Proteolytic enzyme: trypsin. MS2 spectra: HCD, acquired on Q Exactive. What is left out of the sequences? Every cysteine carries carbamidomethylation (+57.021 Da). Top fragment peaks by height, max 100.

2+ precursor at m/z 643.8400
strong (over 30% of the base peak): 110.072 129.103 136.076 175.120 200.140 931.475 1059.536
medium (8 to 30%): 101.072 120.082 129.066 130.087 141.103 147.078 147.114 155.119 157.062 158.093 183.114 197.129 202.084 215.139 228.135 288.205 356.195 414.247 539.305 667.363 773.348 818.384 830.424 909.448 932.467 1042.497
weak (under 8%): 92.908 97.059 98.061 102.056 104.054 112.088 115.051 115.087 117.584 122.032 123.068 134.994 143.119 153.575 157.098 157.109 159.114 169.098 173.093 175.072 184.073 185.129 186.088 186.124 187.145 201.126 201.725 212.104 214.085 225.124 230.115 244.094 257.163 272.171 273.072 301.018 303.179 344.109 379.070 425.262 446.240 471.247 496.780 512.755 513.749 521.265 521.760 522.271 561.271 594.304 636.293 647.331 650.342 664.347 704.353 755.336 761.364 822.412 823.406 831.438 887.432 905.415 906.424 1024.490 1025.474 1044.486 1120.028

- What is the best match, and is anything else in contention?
  NIQTYQNHIR 99%

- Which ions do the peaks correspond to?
  175.12 y1+, 288.21 y2+, 425.26 y3+, 539.31 y4+, 667.36 y5+, 830.42 y6+, 931.48 y7+, 1059.54 y8+, 228.14 b2+, 356.20 b3+, 157.11 y1-H2O+, 158.09 y1-NH3+, 522.27 y4-NH3+, 650.34 y5-NH3+, 1042.50 y8-NH3+, 521.27 y8-H2O++, 521.76 y8-NH3++, 200.14 a2+, 212.10 int QT-H2O, 230.12 int QT, 101.07 imm. Q, 110.07 imm. H, 112.09 imm. R-NH3, 136.08 imm. Y